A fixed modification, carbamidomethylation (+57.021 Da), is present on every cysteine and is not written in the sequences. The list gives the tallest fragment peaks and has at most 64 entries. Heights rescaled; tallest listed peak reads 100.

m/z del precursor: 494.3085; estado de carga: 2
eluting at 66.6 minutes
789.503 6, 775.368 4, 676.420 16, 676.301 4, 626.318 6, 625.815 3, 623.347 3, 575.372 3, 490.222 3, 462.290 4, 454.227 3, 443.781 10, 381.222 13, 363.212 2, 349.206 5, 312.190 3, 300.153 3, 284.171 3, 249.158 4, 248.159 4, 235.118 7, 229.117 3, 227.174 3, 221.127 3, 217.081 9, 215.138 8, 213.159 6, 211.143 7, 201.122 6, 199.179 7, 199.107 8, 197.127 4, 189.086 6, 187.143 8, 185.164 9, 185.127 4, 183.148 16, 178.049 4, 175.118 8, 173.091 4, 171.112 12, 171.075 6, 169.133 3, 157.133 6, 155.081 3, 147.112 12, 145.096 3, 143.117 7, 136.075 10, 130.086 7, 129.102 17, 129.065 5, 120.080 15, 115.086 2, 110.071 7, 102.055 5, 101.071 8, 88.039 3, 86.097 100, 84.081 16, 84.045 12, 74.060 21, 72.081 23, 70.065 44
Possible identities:
  TPITILTTK (secure, 99%)
Modifications: none | Formula: C45H82N10O14 | Bond coverage: 8 of 8 | Protein's organism: Sparus aurata | Measured neutral mass: 986.602 Da | Residues whose order the peaks leave open: none
Peak annotations: imm. L/I at 86.097, imm. P at 70.065, a_1 at 74.060, y_1-H2O at 129.102, imm. K-NH3 at 84.081, y_6 at 676.420, internal PI-CO at 183.148, a_2 at 171.112, y_1 at 147.112, y_8 2+ at 443.781, internal IT-CO at 187.143, internal IT at 215.138, b_2 at 199.107, y_1-NH3 at 130.086, internal IL-CO at 199.179, internal PI at 211.143, y_7 at 789.503, y_3 at 349.206, y_2 at 248.159, y_4 at 462.290, internal IT-H2O at 197.127, b_3 at 312.190, internal IL at 227.174, y_5 at 575.372

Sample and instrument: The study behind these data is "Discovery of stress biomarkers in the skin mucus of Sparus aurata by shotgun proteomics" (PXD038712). The specimen is from Sparus aurata. Peptides were generated by digestion with trypsin. These spectra were measured on Q Exactive.